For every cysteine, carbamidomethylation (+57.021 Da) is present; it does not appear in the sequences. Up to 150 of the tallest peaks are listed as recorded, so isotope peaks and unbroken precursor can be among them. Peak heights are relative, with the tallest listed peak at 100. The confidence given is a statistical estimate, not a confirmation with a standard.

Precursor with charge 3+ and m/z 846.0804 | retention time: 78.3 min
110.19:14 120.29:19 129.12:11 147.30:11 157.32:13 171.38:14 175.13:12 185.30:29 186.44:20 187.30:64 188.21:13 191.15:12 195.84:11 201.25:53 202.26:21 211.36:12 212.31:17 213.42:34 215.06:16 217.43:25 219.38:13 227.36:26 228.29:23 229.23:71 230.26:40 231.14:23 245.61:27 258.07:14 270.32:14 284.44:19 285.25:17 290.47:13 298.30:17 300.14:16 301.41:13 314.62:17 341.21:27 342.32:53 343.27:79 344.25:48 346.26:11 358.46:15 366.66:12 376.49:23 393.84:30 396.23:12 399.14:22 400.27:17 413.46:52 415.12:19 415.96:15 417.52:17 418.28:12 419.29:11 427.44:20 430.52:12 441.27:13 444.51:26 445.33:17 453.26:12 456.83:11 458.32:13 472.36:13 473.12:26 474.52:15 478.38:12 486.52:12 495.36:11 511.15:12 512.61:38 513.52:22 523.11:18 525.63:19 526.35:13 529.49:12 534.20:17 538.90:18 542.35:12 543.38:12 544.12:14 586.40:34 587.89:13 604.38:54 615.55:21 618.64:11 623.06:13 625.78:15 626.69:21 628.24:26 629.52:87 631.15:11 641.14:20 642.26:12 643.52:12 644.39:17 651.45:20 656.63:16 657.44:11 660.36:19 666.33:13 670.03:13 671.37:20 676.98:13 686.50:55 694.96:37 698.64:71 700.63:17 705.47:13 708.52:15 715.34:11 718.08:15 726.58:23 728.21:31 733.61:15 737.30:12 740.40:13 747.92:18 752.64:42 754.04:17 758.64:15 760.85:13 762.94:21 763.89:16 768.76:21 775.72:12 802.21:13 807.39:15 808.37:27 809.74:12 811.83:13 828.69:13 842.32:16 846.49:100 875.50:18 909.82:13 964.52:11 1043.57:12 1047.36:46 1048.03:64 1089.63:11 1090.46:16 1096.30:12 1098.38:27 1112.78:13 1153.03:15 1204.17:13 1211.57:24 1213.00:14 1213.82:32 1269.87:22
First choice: no reliable match
Measured neutral mass: 2535.219 Da

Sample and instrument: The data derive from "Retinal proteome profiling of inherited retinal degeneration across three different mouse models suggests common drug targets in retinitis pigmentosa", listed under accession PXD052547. Sample source (organism): Mus musculus. Sample conditions: material: retina; genotype: RhoP23H/WT heterozygous; health: retinitis pigmentosa model (autosomal dominant). Proteins were digested with trypsin. Spectra were acquired by HCD fragmentation; the instrument was Orbitrap Fusion Lumos. Fragment tolerance: 0.5 m/z.